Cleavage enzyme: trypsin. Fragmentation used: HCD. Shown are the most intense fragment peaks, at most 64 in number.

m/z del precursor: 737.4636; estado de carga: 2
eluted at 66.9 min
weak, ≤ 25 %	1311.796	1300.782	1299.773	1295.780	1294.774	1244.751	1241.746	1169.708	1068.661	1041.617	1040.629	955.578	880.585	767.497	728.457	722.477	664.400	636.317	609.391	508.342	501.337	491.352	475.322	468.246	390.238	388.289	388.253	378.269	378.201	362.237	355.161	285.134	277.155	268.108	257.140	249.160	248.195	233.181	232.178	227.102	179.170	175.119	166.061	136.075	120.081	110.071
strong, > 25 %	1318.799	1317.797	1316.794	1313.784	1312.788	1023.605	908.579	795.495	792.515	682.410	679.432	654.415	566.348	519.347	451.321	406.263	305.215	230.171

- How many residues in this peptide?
  Residue count: 7.

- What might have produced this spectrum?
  {"(tmtpro)-TLYLLDK(tmtpro)": "99%"}

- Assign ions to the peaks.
  136.075 (Imm-Y), 249.160 (internal LY-CO), 277.155 (internal LY), 305.215 (tag ion), 378.269 (a1), 388.253 (y4-NH3^2), 390.238 (internal LYL), 406.263 (b1), 451.321 (y1), 491.352 (a2), 501.337 (b2-H2O), 519.347 (b2), 566.348 (y2), 654.415 (a3), 664.400 (b3-H2O), 679.432 (y3), 682.410 (b3), 728.457 (precursor-H2O^2), 767.497 (a4), 792.515 (y4), 795.495 (b4), 880.585 (a5), 908.579 (b5), 955.578 (y5), 1023.605 (b6), 1068.661 (y6)

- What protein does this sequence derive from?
  Large ribosomal subunit protein mL37 (MRPL37, Q9BZE1), residues 290 to 296.

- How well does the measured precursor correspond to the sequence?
  The m/z calculates to 737.4623, so the error is +1.8 ppm.

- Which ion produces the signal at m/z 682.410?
  m/z 682.410 is identified as b3, representing the first 3 residues (TLY), charge 1+.